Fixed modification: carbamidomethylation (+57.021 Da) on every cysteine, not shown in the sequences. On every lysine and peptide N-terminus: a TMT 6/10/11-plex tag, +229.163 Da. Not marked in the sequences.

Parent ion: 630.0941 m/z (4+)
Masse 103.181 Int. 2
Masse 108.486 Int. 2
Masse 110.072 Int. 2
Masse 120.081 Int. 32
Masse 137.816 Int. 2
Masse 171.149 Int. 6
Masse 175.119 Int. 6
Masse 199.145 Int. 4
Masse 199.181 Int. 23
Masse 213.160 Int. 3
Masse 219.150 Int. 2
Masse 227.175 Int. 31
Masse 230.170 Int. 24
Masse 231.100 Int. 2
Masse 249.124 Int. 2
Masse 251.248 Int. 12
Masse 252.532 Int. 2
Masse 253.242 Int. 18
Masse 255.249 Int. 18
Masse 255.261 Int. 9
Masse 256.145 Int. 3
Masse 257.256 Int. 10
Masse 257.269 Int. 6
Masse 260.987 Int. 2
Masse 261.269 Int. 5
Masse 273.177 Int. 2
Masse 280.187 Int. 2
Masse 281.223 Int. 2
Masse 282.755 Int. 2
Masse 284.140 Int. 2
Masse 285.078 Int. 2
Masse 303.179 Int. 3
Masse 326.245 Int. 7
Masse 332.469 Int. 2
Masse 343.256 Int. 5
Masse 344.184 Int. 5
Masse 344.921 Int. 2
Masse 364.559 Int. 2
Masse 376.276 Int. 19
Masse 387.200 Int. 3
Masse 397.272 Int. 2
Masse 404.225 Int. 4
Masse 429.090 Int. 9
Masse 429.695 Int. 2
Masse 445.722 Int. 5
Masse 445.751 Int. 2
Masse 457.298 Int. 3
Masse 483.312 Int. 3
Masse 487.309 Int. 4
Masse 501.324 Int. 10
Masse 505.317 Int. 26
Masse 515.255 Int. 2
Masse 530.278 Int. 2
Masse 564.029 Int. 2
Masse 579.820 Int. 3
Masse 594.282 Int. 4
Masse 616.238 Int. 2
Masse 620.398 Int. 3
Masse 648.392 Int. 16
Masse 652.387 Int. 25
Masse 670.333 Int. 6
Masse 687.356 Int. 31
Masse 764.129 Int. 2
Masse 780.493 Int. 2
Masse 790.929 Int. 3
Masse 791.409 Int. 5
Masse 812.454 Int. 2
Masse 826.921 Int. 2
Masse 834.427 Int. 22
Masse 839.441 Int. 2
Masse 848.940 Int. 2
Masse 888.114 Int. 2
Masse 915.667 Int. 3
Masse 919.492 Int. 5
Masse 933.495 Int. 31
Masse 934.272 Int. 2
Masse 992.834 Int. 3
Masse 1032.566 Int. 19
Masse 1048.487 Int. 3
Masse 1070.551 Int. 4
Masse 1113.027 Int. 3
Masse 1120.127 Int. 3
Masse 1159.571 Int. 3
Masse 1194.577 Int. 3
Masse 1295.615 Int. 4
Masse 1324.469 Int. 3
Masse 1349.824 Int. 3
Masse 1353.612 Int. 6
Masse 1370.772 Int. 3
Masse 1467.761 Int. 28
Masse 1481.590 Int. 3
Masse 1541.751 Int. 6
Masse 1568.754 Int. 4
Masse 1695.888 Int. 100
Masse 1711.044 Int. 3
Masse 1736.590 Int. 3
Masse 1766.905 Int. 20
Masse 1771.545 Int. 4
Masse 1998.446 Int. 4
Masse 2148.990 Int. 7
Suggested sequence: IGTFPCPRPPDLDAVFEK [99%]
Modified residues: only the fixed ones | Monoisotopic mass: 2516.3503 Da | Error: -1.2 ppm | Share of listed intensity explained: 46% | Backbone bonds with an ion: 12 of 17 | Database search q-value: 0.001 | Precursor neutral mass: 2516.347 Da
Labelled peaks: 376.276 (y1) | 505.317 (y2) | 652.387 (y3) | 530.278 (y16++++) | 343.256 (b1) | 501.324 (b3) | 648.392 (b4) | 579.820 (b8++) | 1467.761 (b11) | 790.929 (b12++) | 1695.888 (b13) | 1766.905 (b14) | 933.495 (b15++) | 487.309 (y2-H2O) | 483.312 (b3-H2O) | 839.441 (b13-H2O++) | 620.398 (a4) | 249.124 (int. TF) | 120.081 (immonium F) | 230.170 (cleaved tag)

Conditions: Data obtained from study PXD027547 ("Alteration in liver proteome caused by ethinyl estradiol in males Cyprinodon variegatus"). Source organism: Cyprinodon variegatus. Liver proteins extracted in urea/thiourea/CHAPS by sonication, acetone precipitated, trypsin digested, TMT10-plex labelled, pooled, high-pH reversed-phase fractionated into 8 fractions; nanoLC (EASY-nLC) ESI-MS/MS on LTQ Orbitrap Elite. Sample conditions: run type: fraction series; material: liver; sex: male; TMT mix: 5 ethinyl estradiol 100 ng/L pools and 5 solvent control (DMSO) pools; time: 7 days exposure. The sample was digested using trypsin. MS used: LTQ Orbitrap Elite.